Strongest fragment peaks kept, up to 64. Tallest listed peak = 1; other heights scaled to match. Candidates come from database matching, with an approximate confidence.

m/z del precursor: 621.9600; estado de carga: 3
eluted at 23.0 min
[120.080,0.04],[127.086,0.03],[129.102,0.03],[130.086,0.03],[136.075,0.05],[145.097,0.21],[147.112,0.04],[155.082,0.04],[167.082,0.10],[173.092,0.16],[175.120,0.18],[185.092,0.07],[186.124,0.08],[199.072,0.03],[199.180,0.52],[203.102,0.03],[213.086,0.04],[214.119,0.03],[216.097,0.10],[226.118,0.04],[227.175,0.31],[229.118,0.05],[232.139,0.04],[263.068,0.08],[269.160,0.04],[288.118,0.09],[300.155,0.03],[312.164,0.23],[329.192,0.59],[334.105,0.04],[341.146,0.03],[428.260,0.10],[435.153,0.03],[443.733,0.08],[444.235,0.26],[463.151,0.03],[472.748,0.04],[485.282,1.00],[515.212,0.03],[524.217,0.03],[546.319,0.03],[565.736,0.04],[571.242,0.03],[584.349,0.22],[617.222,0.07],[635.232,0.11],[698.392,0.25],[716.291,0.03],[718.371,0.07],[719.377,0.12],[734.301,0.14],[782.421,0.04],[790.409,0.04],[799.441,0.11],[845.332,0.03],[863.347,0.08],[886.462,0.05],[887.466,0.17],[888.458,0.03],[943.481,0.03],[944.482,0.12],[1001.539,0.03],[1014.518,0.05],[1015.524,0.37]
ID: TADM[Oxidation]AEVETTTNVGVPGR
Estimated probability: 90%
Calculated mass: 1862.8680 Da; Precursor error: -5.3 ppm; Matched intensity: 60%; From protein: Sushi, nidogen and EGF-like domain-containing protein 1 (SNED1, Q8TER0); Protein's organism: Homo sapiens; Precursor neutral mass: 1862.858 Da
Peak assignments: a2 145.097 | b2-H2O 155.082 | b2 173.092 | y1 175.120 | internal TT-H2O 185.092 | internal NV-CO 186.124 | internal TT 203.102 | internal NV 214.119 | internal TN 216.097 | internal EV 229.118 | y2 232.139 | internal DM[Oxidation] 263.068 | b3 288.118 | internal AEV 300.155 | y3-NH3 312.164 | y3 329.192 | internal ADM[Oxidation] 334.105 | y4 428.260 | b4 435.153 | internal DM[Oxidation]AE 463.151 | y5 485.282 | y6 584.349 | b6-H2O 617.222 | b6 635.232 | y7 698.392 | b7-H2O 716.291 | b7 734.301 | y8-NH3 782.421 | y8 799.441 | b8-H2O 845.332 | b8 863.347 | y10 1001.539

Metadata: organism=Homo sapiens. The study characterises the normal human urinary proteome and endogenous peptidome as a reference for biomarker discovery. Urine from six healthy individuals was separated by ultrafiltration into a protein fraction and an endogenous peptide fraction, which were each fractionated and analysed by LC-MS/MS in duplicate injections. Precursor fragmentation: HCD.